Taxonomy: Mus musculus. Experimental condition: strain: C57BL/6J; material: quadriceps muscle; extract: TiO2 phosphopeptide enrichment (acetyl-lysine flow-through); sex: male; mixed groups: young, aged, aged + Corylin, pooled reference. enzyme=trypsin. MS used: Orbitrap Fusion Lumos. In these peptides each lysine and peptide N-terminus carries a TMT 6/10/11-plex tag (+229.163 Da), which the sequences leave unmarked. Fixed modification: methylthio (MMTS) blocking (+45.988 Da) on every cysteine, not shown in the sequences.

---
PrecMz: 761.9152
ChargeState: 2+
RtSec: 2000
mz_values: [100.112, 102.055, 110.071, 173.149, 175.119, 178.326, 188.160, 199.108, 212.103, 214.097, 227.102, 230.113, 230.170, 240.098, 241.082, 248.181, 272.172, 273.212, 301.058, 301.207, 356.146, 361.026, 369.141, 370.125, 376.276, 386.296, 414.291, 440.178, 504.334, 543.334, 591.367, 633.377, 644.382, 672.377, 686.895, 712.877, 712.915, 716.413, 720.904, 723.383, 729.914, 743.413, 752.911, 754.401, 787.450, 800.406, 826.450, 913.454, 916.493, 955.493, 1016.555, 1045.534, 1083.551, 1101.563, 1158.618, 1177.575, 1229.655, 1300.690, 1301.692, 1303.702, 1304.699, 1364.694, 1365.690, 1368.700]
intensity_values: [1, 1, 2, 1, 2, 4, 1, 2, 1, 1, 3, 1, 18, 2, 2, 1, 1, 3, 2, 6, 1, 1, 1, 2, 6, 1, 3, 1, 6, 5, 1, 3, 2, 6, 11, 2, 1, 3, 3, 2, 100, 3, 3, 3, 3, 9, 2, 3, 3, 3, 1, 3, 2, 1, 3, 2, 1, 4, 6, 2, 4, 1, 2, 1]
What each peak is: y1 at 376.276 | y2 at 504.334 | y3 at 633.377 | b1 at 301.207 | b2 at 414.291 | b3 at 543.334 | b4 at 672.377 | b5 at 743.413 | y4-CH4SO at 716.413 | y5-CH4SO at 787.450 | y6-CH4SO at 916.493 | y7-CH4SO at 1045.534 | y8-CH4SO at 1158.618 | b6-CH4SO at 826.450 | b7-CH4SO at 955.493 | b8-CH4SO at 1083.551 | a1 at 273.212 | a2 at 386.296 | a4 at 644.382 | p-CH4SO++ at 729.914 | p-H2O++ at 752.911 | E immonium at 102.055 | tag ion at 230.170
Suggested sequence: ALEEAM[Oxidation]EQK, 0.99
Mods: oxidation on M6; Elemental formula: C59[13C]8H113N13[15N]2O22S; Error: +2.9 ppm; Intensity explained: 66%; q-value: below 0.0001; Species: Mus musculus; Measured neutral mass: 1521.816 Da; Residues whose order the peaks leave open: none